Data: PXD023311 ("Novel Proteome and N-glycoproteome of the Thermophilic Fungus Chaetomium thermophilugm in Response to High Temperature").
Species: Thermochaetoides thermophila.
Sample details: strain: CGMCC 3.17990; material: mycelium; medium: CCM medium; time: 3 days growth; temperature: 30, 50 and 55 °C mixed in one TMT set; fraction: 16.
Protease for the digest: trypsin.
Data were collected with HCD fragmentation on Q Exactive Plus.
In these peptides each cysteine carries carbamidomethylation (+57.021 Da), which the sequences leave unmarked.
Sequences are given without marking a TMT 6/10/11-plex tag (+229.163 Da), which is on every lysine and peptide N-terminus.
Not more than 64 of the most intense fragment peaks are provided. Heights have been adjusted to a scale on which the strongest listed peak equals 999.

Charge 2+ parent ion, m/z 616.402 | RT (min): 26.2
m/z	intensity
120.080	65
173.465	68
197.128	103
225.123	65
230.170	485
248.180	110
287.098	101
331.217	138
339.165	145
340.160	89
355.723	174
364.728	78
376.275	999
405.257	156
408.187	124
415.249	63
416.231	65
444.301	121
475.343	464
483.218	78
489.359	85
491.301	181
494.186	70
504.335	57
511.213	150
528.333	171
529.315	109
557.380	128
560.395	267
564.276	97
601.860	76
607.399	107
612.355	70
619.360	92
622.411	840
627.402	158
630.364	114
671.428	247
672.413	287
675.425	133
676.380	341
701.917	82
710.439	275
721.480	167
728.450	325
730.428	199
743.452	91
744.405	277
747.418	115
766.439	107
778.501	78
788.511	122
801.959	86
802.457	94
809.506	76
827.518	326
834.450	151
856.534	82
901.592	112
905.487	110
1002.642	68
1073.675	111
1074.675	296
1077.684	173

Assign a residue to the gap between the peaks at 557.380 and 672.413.
They sit 115.033 apart, and that matches aspartate (D) (residue mass 115.027).

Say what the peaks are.
376.275 -> y1 | 489.359 -> y2 | 560.395 -> y3 | 675.425 -> y4 | 788.511 -> y5 | 901.592 -> y6 | 331.217 -> b1 | 444.301 -> b2 | 557.380 -> b3 | 672.413 -> b4 | 743.452 -> b5 | 856.534 -> b6 | 607.399 -> parent-H2O++ | 230.170 -> whole tag

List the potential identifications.
* TIIDALK	0.99

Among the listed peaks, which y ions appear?
y1, y2, y3, y4, y5 and y6.